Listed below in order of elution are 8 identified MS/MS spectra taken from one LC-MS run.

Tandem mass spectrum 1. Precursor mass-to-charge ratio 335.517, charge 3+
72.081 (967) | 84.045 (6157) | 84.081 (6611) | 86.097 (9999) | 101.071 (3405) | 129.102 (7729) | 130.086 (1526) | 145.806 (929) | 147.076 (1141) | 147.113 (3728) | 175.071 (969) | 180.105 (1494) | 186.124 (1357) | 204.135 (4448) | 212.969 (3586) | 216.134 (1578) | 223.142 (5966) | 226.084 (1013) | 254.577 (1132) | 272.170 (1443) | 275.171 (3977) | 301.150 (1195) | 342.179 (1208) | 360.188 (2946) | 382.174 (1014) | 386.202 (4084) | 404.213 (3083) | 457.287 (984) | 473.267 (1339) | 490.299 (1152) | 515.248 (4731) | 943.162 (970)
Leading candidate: SKGSLQEAGK (confidence 0.99)
Modifications: none
Molecular formula: C41H73N13O16
Explained intensity: 74%
Protein's organism: Bos taurus
Measured neutral mass: 1003.529 Da
Residues whose order the peaks leave open: S1-K2, G3-S4
Explained peaks:
84.05  immonium E-H2O
84.08  immonium K-NH3
86.10  immonium L/I
101.07  immonium Q
129.10  y1-H2O
130.09  y1-NH3
147.11  y1
186.12  y2-H2O
204.14  y2
216.13  b2
275.17  y3
342.18  b4-H2O
360.19  b4
386.20  y4-H2O
404.21  y4
473.27  b5
515.25  y5-NH3

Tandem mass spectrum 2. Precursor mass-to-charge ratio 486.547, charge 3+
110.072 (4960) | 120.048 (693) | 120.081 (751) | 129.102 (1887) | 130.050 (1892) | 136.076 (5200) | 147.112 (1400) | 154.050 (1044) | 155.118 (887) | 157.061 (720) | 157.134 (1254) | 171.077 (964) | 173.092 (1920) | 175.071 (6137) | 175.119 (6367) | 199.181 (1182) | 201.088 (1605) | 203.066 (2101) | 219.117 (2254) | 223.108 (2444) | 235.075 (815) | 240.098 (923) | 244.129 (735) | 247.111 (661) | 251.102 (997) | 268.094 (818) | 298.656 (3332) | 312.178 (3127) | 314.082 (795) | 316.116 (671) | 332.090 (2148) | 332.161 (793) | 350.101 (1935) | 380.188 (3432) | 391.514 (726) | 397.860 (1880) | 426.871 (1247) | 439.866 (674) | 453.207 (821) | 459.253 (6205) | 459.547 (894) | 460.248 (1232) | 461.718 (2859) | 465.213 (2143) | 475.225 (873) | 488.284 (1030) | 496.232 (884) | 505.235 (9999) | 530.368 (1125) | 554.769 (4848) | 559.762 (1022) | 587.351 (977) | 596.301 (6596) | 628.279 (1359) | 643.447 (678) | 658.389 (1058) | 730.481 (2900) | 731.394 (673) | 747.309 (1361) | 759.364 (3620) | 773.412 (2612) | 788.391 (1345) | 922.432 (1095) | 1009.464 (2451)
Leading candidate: DSM[+15.9949]VSYYHFHR (confidence 0.99)
Modifications: oxidation on M3
Molecular formula: C65H88N18O19S
Explained intensity: 62%
Protein's organism: Bos taurus
Measured neutral mass: 1456.619 Da
Residues whose order the peaks leave open: D1-S2, H8-F9
Explained peaks:
110.07  immonium H
120.08  immonium F
136.08  immonium Y
175.07  a2
175.12  y1
203.07  b2
219.12  internal M[+15.9949]V-CO
223.11  internal SY-CO
235.08  internal SM[+15.9949]
247.11  internal M[+15.9949]V
251.10  internal SY
298.66  y4 2+
312.18  y2
332.09  b3-H2O
350.10  b3
380.19  y5 2+
453.21  y6-NH3 2+
461.72  y6 2+
465.21  p-CH4SO 3+
496.23  y7-H2O 2+
505.24  y7 2+
554.77  y8 2+
596.30  y4
759.36  y5
922.43  y6
1009.46  y7
Likely interfering peptide: AEDAVEAIR, 2+, precursor 487.25. Ions: b2 201.09, b3 316.12, y4 488.28, y5 587.35, y6 658.39, y7 773.41

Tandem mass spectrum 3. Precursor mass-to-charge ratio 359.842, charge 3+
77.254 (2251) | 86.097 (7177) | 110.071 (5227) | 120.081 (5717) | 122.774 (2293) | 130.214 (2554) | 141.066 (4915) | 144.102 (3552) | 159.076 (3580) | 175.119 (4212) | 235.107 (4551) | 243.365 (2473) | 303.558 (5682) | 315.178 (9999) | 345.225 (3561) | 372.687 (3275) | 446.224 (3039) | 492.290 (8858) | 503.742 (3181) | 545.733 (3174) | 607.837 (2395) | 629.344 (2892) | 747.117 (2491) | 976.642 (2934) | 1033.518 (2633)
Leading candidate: ADFDHFLGR (confidence 0.99)
Modifications: none
Molecular formula: C49H68N14O14
Explained intensity: 59%
Protein's organism: Bos taurus
Measured neutral mass: 1076.504 Da
Residues whose order the peaks leave open: L7-G8
Explained peaks:
86.10  immonium L/I
110.07  immonium H
120.08  immonium F
159.08  a2
175.12  y1
315.18  y5 2+
345.23  y3
372.69  y6 2+
446.22  y7 2+
492.29  y4
503.74  y8 2+
629.34  y5

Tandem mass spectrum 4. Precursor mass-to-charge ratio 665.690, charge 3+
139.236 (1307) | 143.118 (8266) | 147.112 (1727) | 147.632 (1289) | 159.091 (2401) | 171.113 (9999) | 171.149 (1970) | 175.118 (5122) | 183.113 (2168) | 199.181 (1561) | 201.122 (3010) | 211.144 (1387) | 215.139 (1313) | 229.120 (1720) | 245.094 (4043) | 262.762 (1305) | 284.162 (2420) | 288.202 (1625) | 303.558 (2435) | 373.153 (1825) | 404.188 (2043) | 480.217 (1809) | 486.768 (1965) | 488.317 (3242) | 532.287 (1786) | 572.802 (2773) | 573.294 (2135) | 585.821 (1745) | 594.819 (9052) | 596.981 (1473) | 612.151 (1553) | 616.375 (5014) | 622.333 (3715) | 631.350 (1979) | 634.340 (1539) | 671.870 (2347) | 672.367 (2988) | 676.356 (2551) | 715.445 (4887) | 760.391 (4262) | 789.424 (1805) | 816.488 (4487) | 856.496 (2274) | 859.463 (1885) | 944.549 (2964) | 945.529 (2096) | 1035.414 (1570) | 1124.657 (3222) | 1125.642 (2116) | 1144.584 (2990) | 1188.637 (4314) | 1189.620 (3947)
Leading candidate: AVATTVTYPM[+15.9949]QTVQSILR (confidence 0.99)
Modifications: oxidation on M10
Molecular formula: C87H147N23O28S
Explained intensity: 50%
Protein's organism: Bos taurus
Measured neutral mass: 1994.048 Da
Residues whose order the peaks leave open: A1-V2, A3-T7, P9-M10, S15-I16
Explained peaks:
143.12  a2
171.11  b2
175.12  y1
183.11  internal TV-H2O
201.12  internal TV
245.09  internal PM[+15.9949]
288.20  y2
373.15  internal PM[+15.9949]Q
488.32  y4
585.82  y10-H2O 2+
594.82  y10 2+
616.38  y5
676.36  y11 2+
715.45  y6
816.49  y7
944.55  y8
1188.64  y10

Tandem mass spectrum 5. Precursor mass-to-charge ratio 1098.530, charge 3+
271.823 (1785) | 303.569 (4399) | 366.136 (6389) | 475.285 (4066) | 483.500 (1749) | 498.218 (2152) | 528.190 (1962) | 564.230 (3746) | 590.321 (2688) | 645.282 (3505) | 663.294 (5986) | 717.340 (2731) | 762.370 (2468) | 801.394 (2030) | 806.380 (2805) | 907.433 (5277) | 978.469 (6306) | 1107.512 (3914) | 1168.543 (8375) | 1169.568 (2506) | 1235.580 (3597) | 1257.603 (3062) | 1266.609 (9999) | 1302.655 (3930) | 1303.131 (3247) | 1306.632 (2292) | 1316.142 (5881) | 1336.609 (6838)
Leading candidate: FSEAEVVPVPVKDMETAQTQEATSEDSQLK (confidence 0.90)
Modifications: none
Molecular formula: C140H225N35O54S
Explained intensity: 69%
Protein's organism: Bos taurus
Measured neutral mass: 3292.568 Da
Residues whose order the peaks leave open: F1-E5, P8-V9, P10-Q18, S24-E25, S27-K30
Explained peaks:
475.29  y4
564.23  b5
590.32  y5
645.28  b6-H2O
663.29  b6
762.37  b7
806.38  y7
907.43  y8
978.47  y9
1107.51  y10
1168.54  y21 2+
1235.58  y11
1257.60  y23-H2O 2+
1266.61  y23 2+
1316.14  y24 2+
1336.61  y12

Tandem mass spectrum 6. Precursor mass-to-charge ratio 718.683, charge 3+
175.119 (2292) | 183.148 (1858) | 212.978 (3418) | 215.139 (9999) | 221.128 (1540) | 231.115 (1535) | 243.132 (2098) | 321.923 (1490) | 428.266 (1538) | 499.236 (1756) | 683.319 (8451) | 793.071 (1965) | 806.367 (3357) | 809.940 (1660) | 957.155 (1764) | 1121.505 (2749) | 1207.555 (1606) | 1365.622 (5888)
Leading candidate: EIFTNLAPFSEVSDDGEKR (confidence 0.90)
Modifications: none
Molecular formula: C94H144N24O34
Explained intensity: 63%
Protein's organism: Bos taurus
Measured neutral mass: 2153.027 Da
Residues whose order the peaks leave open: E1-I2, F3-A7, P8-F9, S10-V12, S13-K18
Explained peaks:
175.12  y1
215.14  a2
243.13  b2
683.32  y12 2+
806.37  y7
1121.51  y10
1365.62  y12

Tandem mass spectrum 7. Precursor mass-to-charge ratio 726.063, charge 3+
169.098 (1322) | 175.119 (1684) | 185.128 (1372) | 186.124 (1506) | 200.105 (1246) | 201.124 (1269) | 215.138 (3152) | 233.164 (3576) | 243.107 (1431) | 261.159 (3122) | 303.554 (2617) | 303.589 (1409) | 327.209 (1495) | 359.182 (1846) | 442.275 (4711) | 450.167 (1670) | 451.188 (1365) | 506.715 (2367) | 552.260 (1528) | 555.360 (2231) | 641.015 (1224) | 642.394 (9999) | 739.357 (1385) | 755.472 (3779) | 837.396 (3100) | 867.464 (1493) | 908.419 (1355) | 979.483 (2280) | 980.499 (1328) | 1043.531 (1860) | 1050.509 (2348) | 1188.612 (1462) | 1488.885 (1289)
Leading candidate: FLAQLSEFAATNQISLGPLR (confidence 0.90)
Modifications: none
Molecular formula: C99H158N26O29
Explained intensity: 39%
Protein's organism: Bos taurus
Measured neutral mass: 2175.167 Da
Residues whose order the peaks leave open: F1-L2, A3-Q13, G17-L19
Explained peaks:
175.12  y1
233.16  a2
261.16  b2
442.28  y4
555.36  y5
642.39  y6
755.47  y7

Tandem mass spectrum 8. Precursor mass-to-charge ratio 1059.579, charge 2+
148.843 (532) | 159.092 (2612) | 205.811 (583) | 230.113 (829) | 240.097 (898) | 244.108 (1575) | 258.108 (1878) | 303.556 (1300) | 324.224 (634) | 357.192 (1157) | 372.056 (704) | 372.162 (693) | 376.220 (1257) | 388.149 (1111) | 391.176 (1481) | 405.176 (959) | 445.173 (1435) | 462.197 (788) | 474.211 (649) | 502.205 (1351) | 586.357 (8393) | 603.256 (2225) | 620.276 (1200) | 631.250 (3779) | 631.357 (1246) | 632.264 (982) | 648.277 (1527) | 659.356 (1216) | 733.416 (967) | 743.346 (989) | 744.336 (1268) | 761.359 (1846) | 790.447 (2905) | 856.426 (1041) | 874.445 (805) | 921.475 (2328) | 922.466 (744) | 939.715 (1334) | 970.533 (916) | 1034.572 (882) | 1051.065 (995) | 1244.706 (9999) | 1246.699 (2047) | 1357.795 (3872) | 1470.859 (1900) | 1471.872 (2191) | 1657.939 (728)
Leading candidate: QEFGWILPLLMGFPLTAGK (confidence 0.99)
Modifications: none
Molecular formula: C103H156N22O24S
Explained intensity: 78%
Protein's organism: Bos taurus
Measured neutral mass: 2117.143 Da
Residues whose order the peaks leave open: Q1-E2, P8-L9, P14-L15, T16-K19
Explained peaks:
159.09  immonium W
230.11  a2
240.10  b2-H2O
244.11  internal GW
258.11  b2
357.19  internal GWI
376.22  y4
388.15  b3-NH3
391.18  internal FGW
405.18  b3
445.17  b4-NH3
462.20  b4
586.36  y6
631.25  b5-NH3
648.28  b5
659.36  internal PLLMGF
733.42  y7
743.35  b6-H2O
744.34  b6-NH3
761.36  b6
790.45  y8
856.43  b7-H2O
874.45  b7
921.48  y9
1034.57  y10
1051.07  p-NH3 2+
1244.71  y12
1357.80  y13
1470.86  y14
1471.87  y14 iso1

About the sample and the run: Sample: Bos taurus. Recorded for this sample: strain: German Holstein; material: kidney cortex and medulla; medium: total mixed ration, 15% crude protein. The peptides result from digestion with trypsin. Measurements were performed with Q Exactive HF as the instrument.